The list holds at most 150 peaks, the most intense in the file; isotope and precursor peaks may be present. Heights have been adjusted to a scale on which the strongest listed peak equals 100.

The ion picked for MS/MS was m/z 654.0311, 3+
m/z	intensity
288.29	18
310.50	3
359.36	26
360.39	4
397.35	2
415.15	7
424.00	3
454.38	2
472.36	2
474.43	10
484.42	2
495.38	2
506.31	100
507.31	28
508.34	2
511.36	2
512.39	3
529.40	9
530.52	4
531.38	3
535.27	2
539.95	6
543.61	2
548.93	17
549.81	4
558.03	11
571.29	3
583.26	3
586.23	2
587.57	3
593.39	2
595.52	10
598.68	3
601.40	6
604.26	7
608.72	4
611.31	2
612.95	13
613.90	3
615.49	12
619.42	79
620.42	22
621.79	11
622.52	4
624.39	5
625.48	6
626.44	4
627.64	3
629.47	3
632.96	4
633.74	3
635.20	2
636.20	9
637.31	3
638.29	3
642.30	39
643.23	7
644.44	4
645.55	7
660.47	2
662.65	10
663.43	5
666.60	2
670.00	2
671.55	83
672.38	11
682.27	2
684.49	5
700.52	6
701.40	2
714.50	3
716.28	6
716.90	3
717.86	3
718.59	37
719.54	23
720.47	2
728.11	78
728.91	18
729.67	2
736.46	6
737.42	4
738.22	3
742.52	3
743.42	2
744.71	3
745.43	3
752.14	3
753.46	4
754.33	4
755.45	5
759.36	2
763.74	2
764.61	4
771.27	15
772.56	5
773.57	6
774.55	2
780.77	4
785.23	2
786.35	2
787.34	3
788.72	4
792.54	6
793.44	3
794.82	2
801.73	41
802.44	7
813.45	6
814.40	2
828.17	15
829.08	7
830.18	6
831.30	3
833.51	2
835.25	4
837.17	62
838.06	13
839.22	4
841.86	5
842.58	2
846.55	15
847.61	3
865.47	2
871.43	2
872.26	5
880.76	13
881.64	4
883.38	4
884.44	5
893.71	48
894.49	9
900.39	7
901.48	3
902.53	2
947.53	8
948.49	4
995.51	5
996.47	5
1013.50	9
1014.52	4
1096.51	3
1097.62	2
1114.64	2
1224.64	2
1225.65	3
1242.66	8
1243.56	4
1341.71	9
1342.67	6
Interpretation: AETLNLEEITQVLFALR (very strong, 99%)
Elemental formula: C88H146N22O28 | Theoretical neutral mass: 1959.0677 Da | Error: +1.9 ppm | Intensity explained: 64% | Backbone bonds with an ion: 14 of 16 | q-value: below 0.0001 | Organism: Magallana gigas | Precursor neutral mass: 1959.071 Da
Peak identities: y2+ = 288.29; y3+ = 359.36; y3+ iso1 = 360.39; b4+ = 415.15; y8++ = 474.43; y4+ = 506.31; b5+ = 529.40; b5+ iso1 = 530.52; b10-H2O++ = 548.93; b10++ = 558.03; y10++ = 595.52; b11-H2O++ = 612.95; y5+ = 619.42; y5+ iso1 = 620.42; b11++ = 621.79; b6+ = 642.30; b6+ iso1 = 643.23; b12-H2O++ = 662.65; b12++ = 671.55; y6+ = 718.59; b13++ = 728.11; b7+ = 771.27; b14++ = 801.73; b15-H2O++ = 828.17; b15++ = 837.17; y7+ = 846.55; y7+ iso1 = 847.61; y15++ = 880.76; b16++ = 893.71; b8+ = 900.39; b8+ iso1 = 901.48; y8+ = 947.53; y8+ iso1 = 948.49; b9+ = 1013.50; b9+ iso1 = 1014.52; b10+ = 1114.64; b11+ = 1242.66; b11+ iso1 = 1243.56; b12+ = 1341.71; b12+ iso1 = 1342.67

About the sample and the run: Sample source (organism): Magallana gigas. Gill mitochondria isolated; total proteins separated by 1D PAGE and in-gel trypsin digested (LTQ Orbitrap Classic), or phosphoproteins enriched with Pro-Q Diamond, short 1D PAGE cleanup, in-gel digestion, StageTips; C18 nanoLC, data-dependent CID MS/MS on LTQ Orbitrap Velos. Recorded for this sample: material: gill mitochondria; extract: phosphoprotein-enriched mitochondrial proteins. Peptides were generated by digestion with trypsin. The fragment scans are low resolution (about ±0.5 m/z).